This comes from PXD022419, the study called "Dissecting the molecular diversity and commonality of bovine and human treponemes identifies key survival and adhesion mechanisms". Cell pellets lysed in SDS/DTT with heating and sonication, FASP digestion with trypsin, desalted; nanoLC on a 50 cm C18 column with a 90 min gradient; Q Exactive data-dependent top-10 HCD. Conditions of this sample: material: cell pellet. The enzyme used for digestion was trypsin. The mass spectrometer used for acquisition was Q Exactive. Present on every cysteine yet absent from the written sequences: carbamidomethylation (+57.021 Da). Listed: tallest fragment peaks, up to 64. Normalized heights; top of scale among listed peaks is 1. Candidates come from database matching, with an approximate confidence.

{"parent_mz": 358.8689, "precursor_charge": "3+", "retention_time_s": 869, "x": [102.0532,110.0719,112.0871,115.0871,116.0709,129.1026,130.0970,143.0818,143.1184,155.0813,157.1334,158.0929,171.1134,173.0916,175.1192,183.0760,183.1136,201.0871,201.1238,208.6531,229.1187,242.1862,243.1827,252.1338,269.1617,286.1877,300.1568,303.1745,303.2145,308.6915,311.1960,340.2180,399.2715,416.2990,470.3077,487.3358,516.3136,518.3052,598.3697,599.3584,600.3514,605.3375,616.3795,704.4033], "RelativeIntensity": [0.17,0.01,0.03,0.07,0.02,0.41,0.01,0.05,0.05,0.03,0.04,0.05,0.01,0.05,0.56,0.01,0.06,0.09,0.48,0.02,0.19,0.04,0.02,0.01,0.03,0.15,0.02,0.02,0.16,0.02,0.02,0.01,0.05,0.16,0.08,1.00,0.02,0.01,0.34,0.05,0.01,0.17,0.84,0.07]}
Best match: VAAEVSTNKR
Estimated confidence: 99%
PTMs: none
Error: +1.8 ppm
Explained intensity: 22%
Bond coverage: 6 of 9
From protein: Glutamate racemase (murI, A0AA87NQK6)
Stretches of unproven order: V1-A2, A3-E4, T7-N8
Annotation:
ion	m/z
Imm-R-NH3	112.0871
a2	143.1184
y1-NH3	158.0929
b2	171.1134
y1	175.1192
y2-NH3	286.1877
int. AEV	300.1568
y5 2+	303.1745
y2	303.2145
y4	518.3052
y5	605.3375
y6	704.4033